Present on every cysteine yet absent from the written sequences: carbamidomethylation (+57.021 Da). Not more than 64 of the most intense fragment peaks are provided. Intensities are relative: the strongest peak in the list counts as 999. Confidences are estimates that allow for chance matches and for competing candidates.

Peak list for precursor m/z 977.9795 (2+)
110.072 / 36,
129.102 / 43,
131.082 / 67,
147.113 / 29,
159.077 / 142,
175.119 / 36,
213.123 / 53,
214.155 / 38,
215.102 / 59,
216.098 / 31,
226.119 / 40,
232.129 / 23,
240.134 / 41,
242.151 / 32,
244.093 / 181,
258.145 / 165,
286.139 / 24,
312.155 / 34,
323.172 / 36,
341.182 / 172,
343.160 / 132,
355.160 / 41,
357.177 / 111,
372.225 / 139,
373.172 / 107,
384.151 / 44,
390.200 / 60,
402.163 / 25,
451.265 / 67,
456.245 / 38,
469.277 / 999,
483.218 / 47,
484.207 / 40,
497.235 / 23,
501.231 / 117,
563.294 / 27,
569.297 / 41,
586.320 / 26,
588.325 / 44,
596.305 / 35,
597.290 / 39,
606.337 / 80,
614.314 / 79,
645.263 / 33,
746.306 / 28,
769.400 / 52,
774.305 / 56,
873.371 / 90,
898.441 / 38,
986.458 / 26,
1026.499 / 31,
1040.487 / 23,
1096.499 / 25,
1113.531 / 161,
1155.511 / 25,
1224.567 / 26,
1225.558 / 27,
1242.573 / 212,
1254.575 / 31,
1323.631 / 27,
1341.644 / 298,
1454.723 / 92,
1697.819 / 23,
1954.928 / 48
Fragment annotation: {"147.113": "y1", "372.225": "y3", "469.277": "y4", "606.337": "y5", "769.400": "y6", "898.441": "y7", "1026.499": "y8", "1113.531": "y9", "1242.573": "y10", "1341.644": "y11", "1454.723": "y12", "1697.819": "y14", "159.077": "b2", "258.145": "b3", "373.172": "b4", "501.231": "b5", "614.314": "b6", "129.102": "y1-H2O", "451.265": "y4-H2O", "1096.499": "y9-NH3", "1224.567": "y10-H2O", "1225.558": "y10-NH3", "1323.631": "y11-H2O", "240.134": "b3-H2O", "355.160": "b4-H2O", "483.218": "b5-H2O", "484.207": "b5-NH3", "596.305": "b6-H2O", "597.290": "b6-NH3", "1040.487": "b10-NH3", "131.082": "a2", "586.320": "a6", "214.155": "internal-QI-CO", "215.102": "internal-VD", "216.098": "internal-SQ", "226.119": "internal-PQ", "242.151": "internal-QI", "244.093": "internal-DQ", "286.139": "internal-AVD", "323.172": "internal-PPQ", "343.160": "internal-VDQ", "357.177": "internal-DQI", "456.245": "internal-VDQI", "110.072": "immonium H"}
Candidate: SAVDQIVESQEYHPPQK
Match confidence: 0.99
Lower-ranked matches: none
Modifications: none; Calculated monoisotopic mass: 1953.9432 Da; Mass error: +0.6 ppm; Cleavages seen: 14 of 16; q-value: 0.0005; Source protein: Alpha-mannosidase (LOC118275542, A0A9R0DQQ8); Protein positions: 75-91; Order not shown by the fragments: S1-A2, P15-Q16

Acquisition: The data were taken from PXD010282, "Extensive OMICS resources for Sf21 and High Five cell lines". Organisms in this study: Spodoptera frugiperda and Trichoplusia ni. The peptides result from digestion with trypsin. The peak lists were processed by MaxQuant, which moves fragments of known charge to their 1+ m/z.